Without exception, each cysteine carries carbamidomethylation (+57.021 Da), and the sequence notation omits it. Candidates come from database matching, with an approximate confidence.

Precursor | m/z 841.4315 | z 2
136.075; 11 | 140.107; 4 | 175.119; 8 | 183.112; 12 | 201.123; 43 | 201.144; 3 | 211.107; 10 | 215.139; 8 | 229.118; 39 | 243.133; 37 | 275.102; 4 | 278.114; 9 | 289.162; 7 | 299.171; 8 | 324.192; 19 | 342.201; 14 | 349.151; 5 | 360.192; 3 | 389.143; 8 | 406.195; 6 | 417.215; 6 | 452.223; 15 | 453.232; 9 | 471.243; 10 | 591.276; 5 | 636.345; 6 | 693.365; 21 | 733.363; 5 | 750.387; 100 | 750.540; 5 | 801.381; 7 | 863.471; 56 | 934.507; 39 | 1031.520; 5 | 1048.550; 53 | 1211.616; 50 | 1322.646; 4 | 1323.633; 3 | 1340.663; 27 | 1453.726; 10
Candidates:
  EVLEYNALGGK[Propionyl]YNR | very likely, 90%
Molecular formula: C75H116N20O24 | Share of listed intensity explained: 93% | Bond coverage: 12 of 13 | Protein: Farnesyl pyrophosphate synthase (Fdps, Q920E5) | Position in protein: 47-60 | Observed mass: 1680.848 Da | Residues the ladder does not order: E1-V2
Annotated peaks:
- imm Y, 136.075
- y1, 175.119
- a2, 201.123
- b2-H2O, 211.107
- int. LE-CO, 215.139
- b2, 229.118
- int. LE, 243.133
- int. YN, 278.114
- y2, 289.162
- int. NAL, 299.171
- b3-H2O, 324.192
- b3, 342.201
- int. YNA, 349.151
- int. LEY, 406.195
- y3, 452.223
- b4-H2O, 453.232
- b4, 471.243
- y4, 636.345
- y5, 693.365
- y6-NH3, 733.363
- y6, 750.387
- b7-H2O, 801.381
- y7, 863.471
- y8, 934.507
- y9-NH3, 1031.520
- y9, 1048.550
- y10, 1211.616
- y11-H2O, 1322.646
- y11-NH3, 1323.633
- y11, 1340.663
- y12, 1453.726

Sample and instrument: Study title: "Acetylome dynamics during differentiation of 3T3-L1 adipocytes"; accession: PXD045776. The sample is from Mus musculus. Sample details: strain: 3T3-L1; material: differentiating adipocyte cells; extract: acetyl-lysine peptide immunoaffinity enrichment. enzyme=trypsin. Instrument for these spectra: Q Exactive HF.